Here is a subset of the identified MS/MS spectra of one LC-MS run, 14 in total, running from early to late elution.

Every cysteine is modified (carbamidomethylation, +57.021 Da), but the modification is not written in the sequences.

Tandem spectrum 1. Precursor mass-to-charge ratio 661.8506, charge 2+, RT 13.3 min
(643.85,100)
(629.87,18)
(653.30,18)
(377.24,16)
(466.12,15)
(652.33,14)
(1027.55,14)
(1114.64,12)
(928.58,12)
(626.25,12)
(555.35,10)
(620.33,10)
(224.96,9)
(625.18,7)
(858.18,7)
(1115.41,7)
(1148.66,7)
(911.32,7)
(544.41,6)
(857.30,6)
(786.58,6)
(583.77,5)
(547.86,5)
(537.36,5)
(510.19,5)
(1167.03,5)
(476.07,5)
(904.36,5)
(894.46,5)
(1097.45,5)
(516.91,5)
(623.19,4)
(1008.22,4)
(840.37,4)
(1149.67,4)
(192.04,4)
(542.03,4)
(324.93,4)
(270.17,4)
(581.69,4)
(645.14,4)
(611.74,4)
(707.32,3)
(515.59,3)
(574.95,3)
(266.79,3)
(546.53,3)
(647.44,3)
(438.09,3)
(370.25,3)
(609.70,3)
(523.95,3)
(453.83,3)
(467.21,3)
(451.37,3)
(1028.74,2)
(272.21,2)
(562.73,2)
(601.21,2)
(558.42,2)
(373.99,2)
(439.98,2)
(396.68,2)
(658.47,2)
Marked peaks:
- b4-H2O, 377.24
- b5, 466.12
- y11, 1027.55
- y12, 1114.64
- y10, 928.58
- y13++, 626.25
- b13, 1148.66
- y5, 544.41
- y8, 786.58
- b6, 537.36
- b13 isotope, 1149.67
- b7-H2O, 647.44
- b5 isotope, 467.21
- y11 isotope, 1028.74
- y7, 658.47
Sequence: AHSVAAQGGINAAR 99%

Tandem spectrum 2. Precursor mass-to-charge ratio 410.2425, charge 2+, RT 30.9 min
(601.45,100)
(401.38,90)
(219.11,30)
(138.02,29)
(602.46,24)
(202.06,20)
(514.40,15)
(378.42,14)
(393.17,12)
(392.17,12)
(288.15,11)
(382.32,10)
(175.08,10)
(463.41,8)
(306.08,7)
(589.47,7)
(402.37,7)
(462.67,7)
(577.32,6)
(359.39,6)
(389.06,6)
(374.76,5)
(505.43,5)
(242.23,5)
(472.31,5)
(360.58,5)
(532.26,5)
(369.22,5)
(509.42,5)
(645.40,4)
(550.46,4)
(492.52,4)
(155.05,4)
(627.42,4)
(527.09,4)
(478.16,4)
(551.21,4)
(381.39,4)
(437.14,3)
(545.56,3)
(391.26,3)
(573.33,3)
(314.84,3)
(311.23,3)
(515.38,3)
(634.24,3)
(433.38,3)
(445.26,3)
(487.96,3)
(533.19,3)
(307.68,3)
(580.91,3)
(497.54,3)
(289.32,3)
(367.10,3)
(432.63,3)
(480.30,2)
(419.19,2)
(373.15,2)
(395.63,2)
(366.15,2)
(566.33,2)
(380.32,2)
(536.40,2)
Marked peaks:
- y5, 601.45
- b2, 219.11
- y5 isotope, 602.46
- y4, 514.40
- y2 or b3-H2O, 288.15
- y1, 175.08
- b3, 306.08
- b5, 532.26
- b6, 645.40
- b6-H2O, 627.42
- y4 isotope, 515.38
- b4, 419.19
Sequence: AM[+15.9949]SLLLR 99%

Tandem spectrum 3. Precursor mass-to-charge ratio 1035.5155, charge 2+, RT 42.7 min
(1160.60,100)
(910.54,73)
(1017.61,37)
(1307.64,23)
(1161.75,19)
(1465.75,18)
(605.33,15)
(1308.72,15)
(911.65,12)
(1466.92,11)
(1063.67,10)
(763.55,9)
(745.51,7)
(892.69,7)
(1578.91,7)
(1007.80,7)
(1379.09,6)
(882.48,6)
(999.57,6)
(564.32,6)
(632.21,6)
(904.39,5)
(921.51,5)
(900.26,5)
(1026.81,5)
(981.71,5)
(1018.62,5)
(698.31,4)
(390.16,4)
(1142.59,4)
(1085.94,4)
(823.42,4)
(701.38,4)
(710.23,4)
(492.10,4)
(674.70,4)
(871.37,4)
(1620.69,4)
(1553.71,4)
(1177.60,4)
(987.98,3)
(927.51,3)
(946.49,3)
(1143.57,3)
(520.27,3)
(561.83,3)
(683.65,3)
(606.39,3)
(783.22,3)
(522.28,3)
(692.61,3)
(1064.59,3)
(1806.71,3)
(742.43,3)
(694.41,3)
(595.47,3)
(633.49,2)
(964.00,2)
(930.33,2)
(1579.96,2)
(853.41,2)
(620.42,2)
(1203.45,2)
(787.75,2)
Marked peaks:
- y11, 1160.60
- b9, 910.54
- y12, 1307.64
- y14, 1465.75
- b6, 605.33
- y12 isotope, 1308.72
- b9 isotope, 911.65
- y14 isotope, 1466.92
- y10, 1063.67
- b8, 763.55
- b8-H2O, 745.51
- b9-H2O, 892.69
- y15, 1578.91
- b10, 1007.80
- a9, 882.48
- y11-H2O, 1142.59
- b6 isotope, 606.39
- b7, 692.61
- y10 isotope, 1064.59
- y6, 694.41
- y15 isotope, 1579.96
Sequence: LHAAVLSAFPPGQSTSDDTR 90%

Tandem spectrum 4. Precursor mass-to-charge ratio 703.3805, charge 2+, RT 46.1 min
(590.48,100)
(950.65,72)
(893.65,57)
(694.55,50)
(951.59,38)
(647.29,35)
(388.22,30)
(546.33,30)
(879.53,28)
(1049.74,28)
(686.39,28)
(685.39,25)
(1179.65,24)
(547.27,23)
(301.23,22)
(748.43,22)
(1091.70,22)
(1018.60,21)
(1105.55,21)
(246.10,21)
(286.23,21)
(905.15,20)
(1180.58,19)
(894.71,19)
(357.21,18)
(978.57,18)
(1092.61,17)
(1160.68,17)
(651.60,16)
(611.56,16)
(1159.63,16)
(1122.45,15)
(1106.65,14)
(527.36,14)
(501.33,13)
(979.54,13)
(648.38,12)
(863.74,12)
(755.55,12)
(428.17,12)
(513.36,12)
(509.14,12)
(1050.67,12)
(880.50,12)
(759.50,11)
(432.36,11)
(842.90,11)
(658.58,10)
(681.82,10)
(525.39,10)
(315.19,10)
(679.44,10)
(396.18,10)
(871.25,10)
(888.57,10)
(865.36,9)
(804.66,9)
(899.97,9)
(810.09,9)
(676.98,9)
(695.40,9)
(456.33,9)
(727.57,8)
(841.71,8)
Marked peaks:
- parent-H2O++, 694.55
- y6, 647.29
- y5, 546.33
- y8, 879.53
- y3-H2O, 301.23
- y7, 748.43
- y10, 1091.70
- y9, 978.57
- y10 isotope, 1092.61
- b5, 527.36
- y9 isotope, 979.54
- y6 isotope, 648.38
- b4, 428.17
- y8 isotope, 880.50
- b7, 759.50
- y4, 432.36
- b6, 658.58
- b3, 315.19
Sequence: NTVIVMTTNLGSR 99%

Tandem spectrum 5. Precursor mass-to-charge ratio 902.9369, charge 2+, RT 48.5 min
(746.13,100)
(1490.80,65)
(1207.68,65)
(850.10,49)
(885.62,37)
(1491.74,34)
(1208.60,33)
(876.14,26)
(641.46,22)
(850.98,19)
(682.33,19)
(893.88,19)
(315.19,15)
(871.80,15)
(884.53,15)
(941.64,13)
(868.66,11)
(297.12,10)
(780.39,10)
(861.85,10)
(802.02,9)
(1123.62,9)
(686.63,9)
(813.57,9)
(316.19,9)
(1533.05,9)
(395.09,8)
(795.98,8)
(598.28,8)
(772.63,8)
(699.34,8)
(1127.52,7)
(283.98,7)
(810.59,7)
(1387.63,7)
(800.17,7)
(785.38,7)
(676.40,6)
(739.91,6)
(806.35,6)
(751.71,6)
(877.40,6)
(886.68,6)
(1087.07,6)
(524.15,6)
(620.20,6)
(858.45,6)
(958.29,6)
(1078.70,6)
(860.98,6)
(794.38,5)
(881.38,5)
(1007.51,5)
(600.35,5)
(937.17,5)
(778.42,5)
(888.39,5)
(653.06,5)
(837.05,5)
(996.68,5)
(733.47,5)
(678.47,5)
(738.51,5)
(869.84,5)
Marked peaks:
- y14++, 746.13
- y14, 1490.80
- y11, 1207.68
- y14 isotope, 1491.74
- y11 isotope, 1208.60
- y6, 682.33
- parent-H2O++, 893.88
- b3, 315.19
- y7, 868.66
- b3-H2O, 297.12
- b11, 1123.62
- b6, 598.28
- b13, 1387.63
- y9, 996.68
- b7-NH3, 678.47
- y7 isotope, 869.84
Sequence: NSIPADPNGAWYTSGVR 90%

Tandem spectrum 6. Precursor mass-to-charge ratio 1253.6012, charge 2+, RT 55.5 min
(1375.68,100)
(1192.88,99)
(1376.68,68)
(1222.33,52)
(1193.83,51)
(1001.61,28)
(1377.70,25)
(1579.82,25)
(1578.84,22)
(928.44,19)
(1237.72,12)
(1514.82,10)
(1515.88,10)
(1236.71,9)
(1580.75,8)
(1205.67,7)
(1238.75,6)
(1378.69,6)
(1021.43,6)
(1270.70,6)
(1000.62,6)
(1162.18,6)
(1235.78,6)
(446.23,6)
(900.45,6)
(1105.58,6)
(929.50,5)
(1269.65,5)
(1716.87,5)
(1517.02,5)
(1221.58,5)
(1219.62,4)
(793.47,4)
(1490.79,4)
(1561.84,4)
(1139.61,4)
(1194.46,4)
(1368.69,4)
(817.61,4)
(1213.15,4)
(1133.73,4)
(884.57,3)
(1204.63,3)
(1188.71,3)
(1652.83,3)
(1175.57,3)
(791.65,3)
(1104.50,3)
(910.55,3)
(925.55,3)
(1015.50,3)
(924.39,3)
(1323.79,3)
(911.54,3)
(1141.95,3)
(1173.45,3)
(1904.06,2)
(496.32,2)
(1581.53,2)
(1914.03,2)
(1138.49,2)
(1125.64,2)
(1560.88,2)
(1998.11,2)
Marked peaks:
- y14 isotope, 1579.82
- y14, 1578.84
- b8, 928.44
- b11, 1237.72
- b11 isotope, 1238.75
- y9, 1021.43
- y4, 446.23
- a8, 900.45
- b8 isotope, 929.50
- y11, 1269.65
- b11-H2O, 1219.62
- y7, 793.47
- y12, 1368.69
- b8-H2O, 910.55
- b5-H2O, 496.32
- b10, 1138.49
- y14-H2O, 1560.88
Sequence: AILSEYNHPLVTM[+15.9949]VETMDEAAR 90%

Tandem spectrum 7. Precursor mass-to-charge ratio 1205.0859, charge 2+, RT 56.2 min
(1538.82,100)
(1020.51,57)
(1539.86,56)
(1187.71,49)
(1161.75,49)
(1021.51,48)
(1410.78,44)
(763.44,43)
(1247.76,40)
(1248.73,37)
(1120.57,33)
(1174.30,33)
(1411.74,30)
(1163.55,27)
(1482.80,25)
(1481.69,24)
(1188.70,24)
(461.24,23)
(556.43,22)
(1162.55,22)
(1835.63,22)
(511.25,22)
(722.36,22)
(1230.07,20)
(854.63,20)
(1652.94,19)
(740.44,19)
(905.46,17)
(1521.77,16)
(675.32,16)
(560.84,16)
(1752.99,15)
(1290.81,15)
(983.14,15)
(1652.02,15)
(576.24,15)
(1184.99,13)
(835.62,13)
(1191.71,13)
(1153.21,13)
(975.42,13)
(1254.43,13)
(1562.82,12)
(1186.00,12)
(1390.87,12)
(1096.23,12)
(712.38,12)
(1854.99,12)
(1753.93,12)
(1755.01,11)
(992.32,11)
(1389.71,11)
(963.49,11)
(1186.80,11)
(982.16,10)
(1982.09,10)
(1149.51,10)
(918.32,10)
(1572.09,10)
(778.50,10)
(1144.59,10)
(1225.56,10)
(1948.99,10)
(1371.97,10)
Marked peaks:
- y14, 1538.82
- y9, 1020.51
- y14 isotope, 1539.86
- y12, 1410.78
- y11, 1247.76
- y11 isotope, 1248.73
- y12 isotope, 1411.74
- y13 isotope, 1482.80
- y13, 1481.69
- y4, 461.24
- b6-H2O, 511.25
- b9-NH3, 854.63
- b8-H2O, 740.44
- y8, 905.46
- y14-NH3, 1521.77
- y6, 675.32
- y16, 1752.99
- b13, 1290.81
- y15, 1652.02
- y5, 576.24
- y21-H2O++, 1096.23
- y16 isotope, 1753.93
- b14, 1389.71
- y18, 1982.09
- b12-H2O, 1144.59
- b19, 1948.99
Sequence: EAGGITQTIGAYQVDTEVDGQTR 99%

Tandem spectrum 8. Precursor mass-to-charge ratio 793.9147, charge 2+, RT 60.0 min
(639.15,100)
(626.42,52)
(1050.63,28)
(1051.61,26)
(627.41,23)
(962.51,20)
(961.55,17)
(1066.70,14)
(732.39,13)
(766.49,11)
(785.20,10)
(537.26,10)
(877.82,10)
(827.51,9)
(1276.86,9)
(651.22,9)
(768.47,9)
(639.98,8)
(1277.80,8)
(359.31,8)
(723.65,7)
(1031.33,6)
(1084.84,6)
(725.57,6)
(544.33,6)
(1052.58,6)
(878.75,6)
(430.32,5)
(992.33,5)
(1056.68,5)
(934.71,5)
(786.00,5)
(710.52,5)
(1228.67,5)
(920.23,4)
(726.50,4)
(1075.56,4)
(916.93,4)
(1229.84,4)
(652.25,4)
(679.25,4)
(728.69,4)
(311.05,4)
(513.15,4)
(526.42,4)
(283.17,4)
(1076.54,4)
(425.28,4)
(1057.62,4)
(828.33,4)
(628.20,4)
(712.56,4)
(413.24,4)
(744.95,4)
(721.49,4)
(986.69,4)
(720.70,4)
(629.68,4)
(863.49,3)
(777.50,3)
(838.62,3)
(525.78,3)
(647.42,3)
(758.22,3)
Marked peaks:
- y12++, 639.15
- y6, 626.42
- y10, 1050.63
- y6 isotope, 627.41
- b8, 961.55
- b6-NH3, 732.39
- parent-H2O++, 785.20
- b4, 537.26
- y12, 1276.86
- y12 isotope, 1277.80
- y3, 359.31
- y7, 725.57
- y4, 430.32
- b11, 1228.67
- b11 isotope, 1229.84
- a2, 283.17
- y13++, 712.56
- y4-NH3, 413.24
- a6, 721.49
- y8, 838.62
Sequence: YFPEPDLVPVAPSR 99%

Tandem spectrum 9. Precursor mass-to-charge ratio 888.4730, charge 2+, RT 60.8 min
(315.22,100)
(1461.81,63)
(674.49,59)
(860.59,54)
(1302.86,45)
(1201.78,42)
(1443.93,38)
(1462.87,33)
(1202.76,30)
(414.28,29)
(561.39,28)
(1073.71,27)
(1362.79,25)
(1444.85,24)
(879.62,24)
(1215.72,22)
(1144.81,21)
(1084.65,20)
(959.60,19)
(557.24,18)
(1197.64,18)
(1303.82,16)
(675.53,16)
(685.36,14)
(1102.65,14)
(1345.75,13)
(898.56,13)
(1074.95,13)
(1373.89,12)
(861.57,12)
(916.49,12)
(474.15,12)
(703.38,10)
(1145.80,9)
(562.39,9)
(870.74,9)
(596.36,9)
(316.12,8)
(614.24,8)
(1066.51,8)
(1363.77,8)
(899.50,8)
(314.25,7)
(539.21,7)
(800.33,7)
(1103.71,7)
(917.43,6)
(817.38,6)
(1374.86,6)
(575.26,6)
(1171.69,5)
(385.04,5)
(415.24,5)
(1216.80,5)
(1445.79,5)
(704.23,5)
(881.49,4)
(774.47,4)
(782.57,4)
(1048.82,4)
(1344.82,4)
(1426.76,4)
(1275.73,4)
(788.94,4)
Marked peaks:
- y3, 315.22
- b15, 1461.81
- y6, 674.49
- y8, 860.59
- y13, 1302.86
- y12, 1201.78
- b15-H2O, 1443.93
- b15 isotope, 1462.87
- y12 isotope, 1202.76
- y4, 414.28
- y5, 561.39
- y10, 1073.71
- b14, 1362.79
- parent-H2O++, 879.62
- b13, 1215.72
- y11, 1144.81
- b12-H2O, 1084.65
- y9, 959.60
- b6-H2O, 557.24
- b13-H2O, 1197.64
- y13 isotope, 1303.82
- y6 isotope, 675.53
- b8-H2O, 685.36
- b12, 1102.65
- b14-NH3, 1345.75
- b10-H2O, 898.56
- y14, 1373.89
- y8 isotope, 861.57
- b10, 916.49
- b5, 474.15
- b8, 703.38
- y11 isotope, 1145.80
- y5 isotope, 562.39
- b7-H2O, 614.24
- b14 isotope, 1363.77
- b3-H2O, 314.25
- b9-NH3, 800.33
- b12 isotope, 1103.71
- b10 isotope, 917.43
- b9, 817.38
- y14 isotope, 1374.86
- b6, 575.26
- b4-H2O, 385.04
- y4 isotope, 415.24
- b13 isotope, 1216.80
- b8 isotope, 704.23
- b14-H2O, 1344.82
- y15-H2O, 1426.76
Sequence: EAMAATGANVSVIFVPAK 99%

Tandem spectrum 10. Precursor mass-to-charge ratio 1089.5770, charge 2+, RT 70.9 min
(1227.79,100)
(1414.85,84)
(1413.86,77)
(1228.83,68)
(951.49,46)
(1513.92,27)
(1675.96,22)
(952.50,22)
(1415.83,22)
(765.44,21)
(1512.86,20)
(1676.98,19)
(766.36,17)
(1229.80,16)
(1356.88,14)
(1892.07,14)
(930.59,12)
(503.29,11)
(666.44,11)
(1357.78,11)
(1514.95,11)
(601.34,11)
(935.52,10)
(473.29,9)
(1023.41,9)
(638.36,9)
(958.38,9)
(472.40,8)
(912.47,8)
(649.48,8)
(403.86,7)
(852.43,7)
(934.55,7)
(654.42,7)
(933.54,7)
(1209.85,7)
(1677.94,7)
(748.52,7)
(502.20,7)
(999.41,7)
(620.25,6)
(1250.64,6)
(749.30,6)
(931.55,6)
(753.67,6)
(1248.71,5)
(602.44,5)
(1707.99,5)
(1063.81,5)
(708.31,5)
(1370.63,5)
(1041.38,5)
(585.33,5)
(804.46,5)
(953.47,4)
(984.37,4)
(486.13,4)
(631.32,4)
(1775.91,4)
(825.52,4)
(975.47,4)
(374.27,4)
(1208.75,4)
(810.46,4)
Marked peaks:
- y11, 1227.79
- y13 isotope, 1414.85
- y13, 1413.86
- y11 isotope, 1228.83
- b8, 951.49
- y15, 1675.96
- b8 isotope, 952.50
- b6, 765.44
- y14, 1512.86
- y15 isotope, 1676.98
- y12, 1356.88
- y8, 930.59
- b4, 503.29
- b5, 666.44
- y12 isotope, 1357.78
- a5, 638.36
- y4, 472.40
- b5-NH3, 649.48
- b8-NH3, 934.55
- b8-H2O, 933.54
- y11-H2O, 1209.85
- b6-NH3, 748.52
- y8 isotope, 931.55
- b11, 1248.71
- y5, 585.33
- b7-H2O, 804.46
Sequence: FQQVYVGEPTVEDTIAILR 99%

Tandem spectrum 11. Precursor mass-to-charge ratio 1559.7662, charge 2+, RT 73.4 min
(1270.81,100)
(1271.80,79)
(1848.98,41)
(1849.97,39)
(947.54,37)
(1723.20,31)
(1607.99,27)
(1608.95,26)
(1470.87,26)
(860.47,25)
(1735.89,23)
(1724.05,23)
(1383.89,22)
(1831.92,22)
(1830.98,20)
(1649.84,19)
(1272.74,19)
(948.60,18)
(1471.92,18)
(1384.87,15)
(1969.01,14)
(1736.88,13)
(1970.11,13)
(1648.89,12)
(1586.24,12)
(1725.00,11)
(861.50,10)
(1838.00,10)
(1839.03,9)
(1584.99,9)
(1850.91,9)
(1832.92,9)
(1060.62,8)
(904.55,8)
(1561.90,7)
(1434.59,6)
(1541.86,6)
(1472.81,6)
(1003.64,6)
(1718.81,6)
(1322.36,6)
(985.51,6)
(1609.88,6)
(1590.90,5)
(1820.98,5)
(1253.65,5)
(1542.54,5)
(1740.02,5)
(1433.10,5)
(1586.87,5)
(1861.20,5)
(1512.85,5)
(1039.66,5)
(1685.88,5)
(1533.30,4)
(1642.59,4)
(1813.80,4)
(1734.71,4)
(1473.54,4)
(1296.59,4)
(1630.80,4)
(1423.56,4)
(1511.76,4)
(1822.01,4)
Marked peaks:
- y12, 1270.81
- y12 isotope, 1271.80
- b17, 1848.98
- b17 isotope, 1849.97
- y9, 947.54
- y16, 1723.20
- y15, 1607.99
- y15 isotope, 1608.95
- y14, 1470.87
- y8, 860.47
- b16, 1735.89
- y16 isotope, 1724.05
- y13, 1383.89
- b17-H2O isotope, 1831.92
- b17-H2O, 1830.98
- y9 isotope, 948.60
- y14 isotope, 1471.92
- y13 isotope, 1384.87
- y18, 1969.01
- b16 isotope, 1736.88
- y18 isotope, 1970.11
- b15, 1648.89
- y8 isotope, 861.50
- y17, 1838.00
- y17 isotope, 1839.03
- y10, 1060.62
- b9-H2O, 904.55
- b10-H2O, 1003.64
- b16-NH3, 1718.81
- y15-NH3, 1590.90
- b15-H2O, 1630.80
- b14, 1511.76
Sequence: GVTSIAYETVEMDDHSLPLLSPMSEIAGR 90%

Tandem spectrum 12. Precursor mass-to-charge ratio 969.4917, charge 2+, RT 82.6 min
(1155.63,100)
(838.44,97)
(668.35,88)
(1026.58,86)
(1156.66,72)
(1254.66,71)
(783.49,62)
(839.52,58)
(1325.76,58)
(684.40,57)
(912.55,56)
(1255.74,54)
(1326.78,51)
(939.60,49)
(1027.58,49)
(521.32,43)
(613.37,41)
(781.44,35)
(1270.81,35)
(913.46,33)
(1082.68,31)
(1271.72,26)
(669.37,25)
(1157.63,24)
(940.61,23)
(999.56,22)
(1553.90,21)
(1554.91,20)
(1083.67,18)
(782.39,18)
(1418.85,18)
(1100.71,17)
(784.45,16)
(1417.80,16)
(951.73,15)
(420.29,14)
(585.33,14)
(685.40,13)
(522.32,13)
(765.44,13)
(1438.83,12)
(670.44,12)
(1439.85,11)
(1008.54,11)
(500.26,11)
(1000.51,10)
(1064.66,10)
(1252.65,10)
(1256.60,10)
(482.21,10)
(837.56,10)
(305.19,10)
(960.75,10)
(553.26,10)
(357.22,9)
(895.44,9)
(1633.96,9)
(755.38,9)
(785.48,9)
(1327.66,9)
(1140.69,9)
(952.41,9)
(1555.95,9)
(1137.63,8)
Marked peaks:
- y11, 1155.63
- y8, 838.44
- y6, 668.35
- y10, 1026.58
- y11 isotope, 1156.66
- y12, 1254.66
- b8, 783.49
- y8 isotope, 839.52
- y13, 1325.76
- b7, 684.40
- b9, 912.55
- y12 isotope, 1255.74
- y13 isotope, 1326.78
- y9, 939.60
- y10 isotope, 1027.58
- y5, 521.32
- b6, 613.37
- y7, 781.44
- b13, 1270.81
- b9 isotope, 913.46
- b11-H2O, 1082.68
- b13 isotope, 1271.72
- y6 isotope, 669.37
- b12, 1157.63
- y9 isotope, 940.61
- b10, 999.56
- y15, 1553.90
- y15 isotope, 1554.91
- b11-H2O isotope, 1083.67
- y7 isotope, 782.39
- b11, 1100.71
- b8 isotope, 784.45
- b14, 1417.80
- y4, 420.29
- a6, 585.33
- b7 isotope, 685.40
- y5 isotope, 522.32
- b8-H2O, 765.44
- y14, 1438.83
- y14 isotope, 1439.85
- y10-H2O, 1008.54
- b5, 500.26
- b10 isotope, 1000.51
- b13-H2O, 1252.65
- b5-H2O, 482.21
- y3, 305.19
- parent-H2O++, 960.75
- a4, 357.22
- b16, 1633.96
- y11-H2O, 1137.63
Sequence: DLGVDIAVESTGLFTDGTK 99%

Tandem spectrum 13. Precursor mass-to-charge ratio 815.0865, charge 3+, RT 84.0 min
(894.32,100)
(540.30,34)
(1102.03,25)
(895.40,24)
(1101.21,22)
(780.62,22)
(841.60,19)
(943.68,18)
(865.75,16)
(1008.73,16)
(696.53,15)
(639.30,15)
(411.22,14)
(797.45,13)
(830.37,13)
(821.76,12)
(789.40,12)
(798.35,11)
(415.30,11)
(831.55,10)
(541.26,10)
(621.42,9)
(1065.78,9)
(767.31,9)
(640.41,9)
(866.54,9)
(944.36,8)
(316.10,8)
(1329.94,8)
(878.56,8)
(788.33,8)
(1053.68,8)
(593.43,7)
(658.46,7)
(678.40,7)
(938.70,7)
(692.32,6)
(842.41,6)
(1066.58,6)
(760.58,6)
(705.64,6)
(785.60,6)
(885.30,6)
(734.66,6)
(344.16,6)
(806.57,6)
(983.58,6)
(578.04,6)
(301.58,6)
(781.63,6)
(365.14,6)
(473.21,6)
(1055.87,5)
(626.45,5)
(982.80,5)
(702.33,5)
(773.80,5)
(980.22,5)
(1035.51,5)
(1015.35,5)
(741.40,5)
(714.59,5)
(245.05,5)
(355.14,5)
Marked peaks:
- y18++, 894.32
- b5-H2O, 540.30
- y22++, 1101.21
- y15++, 780.62
- b16++, 841.60
- y19++, 943.68
- y17++, 865.75
- b6-H2O, 639.30
- b4-H2O, 411.22
- y16++, 830.37
- b5-H2O isotope, 541.26
- y21++, 1065.78
- b8-H2O, 767.31
- y13++, 658.46
- b20++, 1035.51
Sequence: EIADEVGAVLMVDMAHFAGLVAGK 90%

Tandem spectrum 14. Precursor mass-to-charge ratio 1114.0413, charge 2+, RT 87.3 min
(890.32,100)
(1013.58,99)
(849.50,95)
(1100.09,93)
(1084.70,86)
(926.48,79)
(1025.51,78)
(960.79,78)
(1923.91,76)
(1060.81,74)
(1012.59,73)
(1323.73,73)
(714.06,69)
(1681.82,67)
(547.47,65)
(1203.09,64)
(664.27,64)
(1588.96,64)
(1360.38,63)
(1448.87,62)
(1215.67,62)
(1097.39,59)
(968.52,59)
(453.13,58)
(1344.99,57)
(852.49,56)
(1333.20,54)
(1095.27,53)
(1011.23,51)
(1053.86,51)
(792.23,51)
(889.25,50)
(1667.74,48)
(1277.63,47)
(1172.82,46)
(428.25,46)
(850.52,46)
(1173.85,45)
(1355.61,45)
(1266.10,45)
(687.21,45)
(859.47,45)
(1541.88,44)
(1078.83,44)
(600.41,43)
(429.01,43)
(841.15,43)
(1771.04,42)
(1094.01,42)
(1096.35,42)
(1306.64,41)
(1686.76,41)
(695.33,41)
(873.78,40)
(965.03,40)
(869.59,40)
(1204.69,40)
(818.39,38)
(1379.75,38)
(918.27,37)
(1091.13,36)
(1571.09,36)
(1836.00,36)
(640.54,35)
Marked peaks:
- y9, 849.50
- y10, 1012.59
- y6, 547.47
- b11, 1215.67
- b4, 428.25
- y9 isotope, 850.52
- y16, 1686.76
- b6, 640.54
Sequence: DVNVLVMDTEVYSNTGGQASK 90%

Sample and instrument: Species of origin: Cutibacterium granulosum DSM 20700. Peptides were produced with trypsin as the protease. Acquisition details: instrument Orbitrap Fusion Lumos, fragmentation CID. The fragment scans are low resolution (about ±0.5 m/z).